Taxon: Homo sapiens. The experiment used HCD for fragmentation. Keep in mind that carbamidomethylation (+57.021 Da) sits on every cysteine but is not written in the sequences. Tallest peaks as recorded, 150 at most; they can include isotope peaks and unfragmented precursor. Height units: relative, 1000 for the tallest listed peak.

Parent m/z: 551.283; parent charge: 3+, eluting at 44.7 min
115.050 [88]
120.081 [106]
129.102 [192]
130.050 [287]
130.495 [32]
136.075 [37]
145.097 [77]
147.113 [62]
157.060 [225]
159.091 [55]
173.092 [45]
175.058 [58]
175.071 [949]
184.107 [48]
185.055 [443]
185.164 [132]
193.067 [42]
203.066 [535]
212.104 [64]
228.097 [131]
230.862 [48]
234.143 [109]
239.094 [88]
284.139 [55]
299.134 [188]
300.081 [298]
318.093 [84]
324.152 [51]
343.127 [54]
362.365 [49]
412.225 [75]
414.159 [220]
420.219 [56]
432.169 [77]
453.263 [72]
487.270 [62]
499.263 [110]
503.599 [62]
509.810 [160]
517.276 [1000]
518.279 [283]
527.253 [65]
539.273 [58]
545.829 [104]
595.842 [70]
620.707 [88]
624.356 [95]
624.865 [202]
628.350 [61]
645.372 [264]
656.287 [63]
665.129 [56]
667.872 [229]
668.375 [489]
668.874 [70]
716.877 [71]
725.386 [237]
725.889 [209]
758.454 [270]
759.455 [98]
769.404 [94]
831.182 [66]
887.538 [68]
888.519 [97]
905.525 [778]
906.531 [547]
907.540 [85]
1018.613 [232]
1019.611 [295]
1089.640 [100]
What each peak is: 147.113 is y1 +K, 234.143 is y2 +S, 420.219 is y3 +W, 517.276 is y4 +P, 645.372 is y5 +K, 758.454 is y6 +L, 905.525 is y7 +F, 453.263 is y7++, 1018.613 is y8 +I, 509.810 is y8++, 1089.640 is y9 +A, 595.842 is y10++ +T, 624.356 is y11++ +G, 667.872 is y12++ +S, 725.386 is y13++ +D, 203.066 is b2 +DS, 318.093 is b3 +D, 129.102 is y1-H2O, 499.263 is y4-H2O, 628.350 is y5-NH3, 716.877 is y13-NH3++, 185.055 is b2-H2O, 300.081 is b3-H2O, 175.071 is a2, 145.097 is TA-CO internal, 173.092 is TA internal, 284.139 is PW internal, 120.081 is Imm-F, 159.091 is Imm-W, 518.279 is y4 13C, 725.889 is y13++ 13C, 759.455 is y6 13C, 906.531 is y7 13C, 907.540 is y7 13C2, 1019.611 is y8 13C
Shortlist:
* DSDSGTAIFLKPWSK | 99%
PTMs: none | Formula: C75H114N18O24 | Theoretical neutral mass: 1650.8253 Da | Bond coverage: 13 of 14 | From protein: T-cell surface glycoprotein CD1b (CD1B, P29016) | Location: 59-73 | Organism: Homo sapiens | Observed mass: 1650.827 Da | Stretches of unproven order: D1-S2